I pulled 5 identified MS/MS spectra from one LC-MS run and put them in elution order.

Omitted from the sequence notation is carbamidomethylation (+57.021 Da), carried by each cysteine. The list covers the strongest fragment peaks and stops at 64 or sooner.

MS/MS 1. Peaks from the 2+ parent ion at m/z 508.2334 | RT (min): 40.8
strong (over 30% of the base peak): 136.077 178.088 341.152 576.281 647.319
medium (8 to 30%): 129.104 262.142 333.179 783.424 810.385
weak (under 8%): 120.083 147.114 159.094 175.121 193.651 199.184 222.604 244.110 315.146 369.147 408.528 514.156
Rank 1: [+42.0106]-YYAGWADK, 0.99
Mods: acetylation on the N-terminus; Theoretical neutral mass: 1014.4447 Da; Error: +7.4 ppm; Neutral mass: 1014.452 Da
Matched peaks: 147.114 [y1]; 262.142 [y2]; 333.179 [y3]; 576.281 [y5]; 647.319 [y6]; 810.385 [y7]; 369.147 [b2]; 129.104 [y1-H2O]; 178.088 [a1]; 341.152 [a2]; 244.110 [int(GW)]; 315.146 [int(AGW)]; 136.077 [Y immonium]; 159.094 [W immonium]

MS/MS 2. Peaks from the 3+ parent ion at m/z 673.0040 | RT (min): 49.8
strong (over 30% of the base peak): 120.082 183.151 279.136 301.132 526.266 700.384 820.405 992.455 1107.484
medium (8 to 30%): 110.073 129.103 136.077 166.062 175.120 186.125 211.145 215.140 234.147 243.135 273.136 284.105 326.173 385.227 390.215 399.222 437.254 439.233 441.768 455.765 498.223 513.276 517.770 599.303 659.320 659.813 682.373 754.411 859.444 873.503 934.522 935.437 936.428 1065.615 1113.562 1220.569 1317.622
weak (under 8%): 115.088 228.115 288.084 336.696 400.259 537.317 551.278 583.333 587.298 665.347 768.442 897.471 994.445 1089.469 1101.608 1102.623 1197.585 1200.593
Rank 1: YHGKTIPIDGDFFSYTR, 0.99
Mods: none; Theoretical neutral mass: 2015.9741 Da; Error: +7.9 ppm; Neutral mass: 2015.990 Da
Matched peaks: 175.120 [y1]; 439.233 [y3]; 526.266 [y4]; 820.405 [y6]; 935.437 [y7]; 992.455 [y8]; 1107.484 [y9]; 1220.569 [y10]; 1317.622 [y11]; 659.320 [y11²⁺]; 301.132 [b2]; 587.298 [b5]; 700.384 [b6]; 399.222 [b7²⁺]; 455.765 [b8²⁺]; 513.276 [b9²⁺]; 599.303 [b11²⁺]; 1089.469 [y9-H2O]; 682.373 [b6-H2O]; 390.215 [b7-H2O²⁺]; 273.136 [a2]; 183.151 [int(IP-CO)]; 186.125 [int(GK)]; 211.145 [int(IP)]; 215.140 [int(TI)]; 288.084 [int(DGD)]; 326.173 [int(PID)]; 400.259 [int(GKTI)]; 498.223 [int(PIDGD)]; 110.073 [H immonium]; 120.082 [F immonium]; 136.077 [Y immonium]

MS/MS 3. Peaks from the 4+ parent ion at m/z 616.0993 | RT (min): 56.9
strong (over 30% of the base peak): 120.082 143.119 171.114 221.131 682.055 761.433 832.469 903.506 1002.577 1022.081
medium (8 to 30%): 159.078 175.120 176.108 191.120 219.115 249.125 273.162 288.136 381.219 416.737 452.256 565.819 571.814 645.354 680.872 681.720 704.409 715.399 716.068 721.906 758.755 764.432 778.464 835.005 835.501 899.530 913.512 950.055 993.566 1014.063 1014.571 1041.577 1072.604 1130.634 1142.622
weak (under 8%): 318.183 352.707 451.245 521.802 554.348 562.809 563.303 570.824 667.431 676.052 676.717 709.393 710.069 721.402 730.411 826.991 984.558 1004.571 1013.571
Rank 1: VAFTGSTEIGRVIQVAAGSSNLKR, 0.99
Mods: none; Theoretical neutral mass: 2460.3449 Da; Error: +9.4 ppm; Neutral mass: 2460.368 Da
Matched peaks: 175.120 [y1]; 704.409 [y6]; 352.707 [y6²⁺]; 761.433 [y7]; 381.219 [y7²⁺]; 832.469 [y8]; 416.737 [y8²⁺]; 903.506 [y9]; 452.256 [y9²⁺]; 1002.577 [y10]; 1130.634 [y11]; 565.819 [y11²⁺]; 778.464 [y15²⁺]; 835.005 [y16²⁺]; 899.530 [y17²⁺]; 950.055 [y18²⁺]; 993.566 [y19²⁺]; 1022.081 [y20²⁺]; 681.720 [y20³⁺]; 1072.604 [y21²⁺]; 715.399 [y21³⁺]; 764.432 [y22³⁺]; 171.114 [b2]; 318.183 [b3]; 730.411 [b14²⁺]; 984.558 [y10-H2O]; 1013.571 [y20-NH3²⁺]; 721.402 [b14-H2O²⁺]; 143.119 [a2]; 159.078 [int(TG)]; 191.120 [int(AF-CO)]; 219.115 [int(AF)]; 221.131 [int(FT-CO)]; 249.125 [int(FT)]; 120.082 [F immonium]; 682.055 [y20³⁺ iso1]; 835.501 [y16²⁺ iso1]

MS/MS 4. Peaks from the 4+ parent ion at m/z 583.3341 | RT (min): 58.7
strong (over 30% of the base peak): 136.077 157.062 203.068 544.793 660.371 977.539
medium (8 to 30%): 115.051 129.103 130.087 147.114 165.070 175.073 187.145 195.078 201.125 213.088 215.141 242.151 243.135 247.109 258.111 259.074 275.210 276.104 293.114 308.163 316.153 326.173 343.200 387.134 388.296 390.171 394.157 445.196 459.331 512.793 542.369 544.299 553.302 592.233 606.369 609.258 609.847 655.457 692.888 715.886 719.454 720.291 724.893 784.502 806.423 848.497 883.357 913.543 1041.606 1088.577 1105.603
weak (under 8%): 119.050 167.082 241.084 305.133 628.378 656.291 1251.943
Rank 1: [+42.0106]-LDLERKVESLQEEIAFLKK, 0.90
Mods: acetylation on the N-terminus; Theoretical neutral mass: 2329.2893 Da; Error: +7.7 ppm; Neutral mass: 2329.307 Da
Matched peaks: 147.114 [y1]; 275.210 [y2]; 388.296 [y3]; 806.423 [b13²⁺]; 129.103 [y1-H2O]; 130.087 [y1-NH3]; 326.173 [b5-H2O²⁺]; 243.135 [a2]

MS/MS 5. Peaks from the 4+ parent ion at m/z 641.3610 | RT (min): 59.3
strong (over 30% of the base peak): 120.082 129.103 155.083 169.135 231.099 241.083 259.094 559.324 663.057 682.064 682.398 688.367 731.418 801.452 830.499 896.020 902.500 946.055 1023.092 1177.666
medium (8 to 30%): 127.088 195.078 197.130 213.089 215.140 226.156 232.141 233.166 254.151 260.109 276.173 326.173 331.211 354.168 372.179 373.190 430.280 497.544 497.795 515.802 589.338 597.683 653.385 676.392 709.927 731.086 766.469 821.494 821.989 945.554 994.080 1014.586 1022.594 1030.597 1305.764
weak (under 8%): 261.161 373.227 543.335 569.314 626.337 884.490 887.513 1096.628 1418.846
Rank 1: EEIFGPVMQILKFKTIEEVVGR, 0.99
Mods: none; Theoretical neutral mass: 2561.3927 Da; Error: +8.6 ppm; Neutral mass: 2561.415 Da
Matched peaks: 232.141 [y2]; 331.211 [y3]; 430.280 [y4]; 559.324 [y5]; 688.367 [y6]; 801.452 [y7]; 902.500 [y8]; 1030.597 [y9]; 515.802 [y9²⁺]; 1177.666 [y10]; 589.338 [y10²⁺]; 1305.764 [y11]; 653.385 [y11²⁺]; 1418.846 [y12]; 709.927 [y12²⁺]; 766.469 [y13²⁺]; 830.499 [y14²⁺]; 896.020 [y15²⁺]; 597.683 [y15³⁺]; 945.554 [y16²⁺]; 994.080 [y17²⁺]; 663.057 [y17³⁺]; 1022.594 [y18²⁺]; 682.064 [y18³⁺]; 731.086 [y19³⁺]; 259.094 [b2]; 372.179 [b3]; 884.490 [y8-H2O]; 821.494 [y14-H2O²⁺]; 821.989 [y14-NH3²⁺]; 887.513 [y15-NH3²⁺]; 241.083 [b2-H2O]; 354.168 [b3-H2O]; 231.099 [a2]; 127.088 [int(GP-CO)]; 155.083 [int(GP)]; 169.135 [int(PV-CO)]; 197.130 [int(PV)]; 215.140 [int(TI)]; 233.166 [int(IF-CO)]; 254.151 [int(GPV)]; 260.109 [int(MQ)]; 261.161 [int(IF)]; 276.173 [int(KF)]; 373.190 [int(MQI)]; 569.314 [int(PVMQI)]; 682.398 [int(PVMQIL)]; 120.082 [F immonium]; 731.418 [y19³⁺ iso1]; 946.055 [y16²⁺ iso1]; 1023.092 [y18²⁺ iso1]

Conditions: Sampled organism(s): Homo sapiens. Protease used: trypsin. Acquired with HCD fragmentation.